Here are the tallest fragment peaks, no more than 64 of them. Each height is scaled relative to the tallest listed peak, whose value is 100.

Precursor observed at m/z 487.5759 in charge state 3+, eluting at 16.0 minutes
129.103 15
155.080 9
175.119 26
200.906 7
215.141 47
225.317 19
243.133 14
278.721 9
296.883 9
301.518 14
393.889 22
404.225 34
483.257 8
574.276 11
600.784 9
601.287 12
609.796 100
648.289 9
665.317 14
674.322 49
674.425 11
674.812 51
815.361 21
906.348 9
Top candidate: LEANRTQEDGATR (prob. 99%)
Modifications: none; Chemical formula: C57H97N21O24; Calculated monoisotopic mass: 1459.7015 Da; Mass error: +3.0 ppm; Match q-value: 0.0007; Measured neutral mass: 1459.706 Da
Fragment matches: 175.119 is y1; 404.225 is y4; 648.289 is y6; 574.276 is y10++; 609.796 is y11++; 674.322 is y12++; 243.133 is b2; 600.784 is y11-H2O++; 601.287 is y11-NH3++; 665.317 is y12-H2O++; 215.141 is a2

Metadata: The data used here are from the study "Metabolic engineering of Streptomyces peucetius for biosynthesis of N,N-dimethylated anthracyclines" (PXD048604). Material from Streptomyces peucetius subsp. caesius was analysed. Cleaved with trypsin. Acquisition: HCD on Q Exactive HF.